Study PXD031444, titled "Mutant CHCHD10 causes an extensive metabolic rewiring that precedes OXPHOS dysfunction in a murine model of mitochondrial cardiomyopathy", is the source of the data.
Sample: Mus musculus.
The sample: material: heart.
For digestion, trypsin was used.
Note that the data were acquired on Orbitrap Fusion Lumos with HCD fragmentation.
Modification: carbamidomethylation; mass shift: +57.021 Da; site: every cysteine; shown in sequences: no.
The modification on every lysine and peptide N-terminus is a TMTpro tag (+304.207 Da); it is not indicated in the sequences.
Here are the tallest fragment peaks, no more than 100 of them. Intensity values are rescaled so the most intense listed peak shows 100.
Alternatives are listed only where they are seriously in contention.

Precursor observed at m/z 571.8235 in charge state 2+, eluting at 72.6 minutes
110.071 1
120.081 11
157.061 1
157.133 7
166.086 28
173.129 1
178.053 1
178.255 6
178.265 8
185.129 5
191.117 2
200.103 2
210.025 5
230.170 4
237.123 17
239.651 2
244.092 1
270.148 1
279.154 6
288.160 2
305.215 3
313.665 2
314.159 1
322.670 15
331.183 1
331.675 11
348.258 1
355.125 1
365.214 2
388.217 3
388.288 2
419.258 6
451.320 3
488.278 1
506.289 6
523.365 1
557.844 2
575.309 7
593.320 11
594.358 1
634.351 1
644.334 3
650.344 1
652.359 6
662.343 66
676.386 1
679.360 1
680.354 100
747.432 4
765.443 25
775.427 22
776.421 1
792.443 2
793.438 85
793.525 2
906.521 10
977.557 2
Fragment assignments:
imm. F: 120.08
internal IA-CO: 157.13
y1+: 166.09
internal IA: 185.13
y2+: 237.12
tag ion: 305.22
b1+: 419.26
b2-H2O+: 488.28
b2+: 506.29
b3-H2O+: 575.31
b3+: 593.32
a4+: 652.36
b4-H2O+: 662.34
b4+: 680.35
a5+: 765.44
b5-H2O+: 775.43
b5+: 793.44
b6+: 906.52
b7+: 977.56
Sequence: NSSSIIAF - firm, 99%
Modifications: only the fixed ones
Elemental formula: C45[13C]7H84N10[15N]2O16
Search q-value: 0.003
Neutral mass: 1141.632 Da
Cleavage: one end was not made by the enzyme
Order not shown by the fragments: none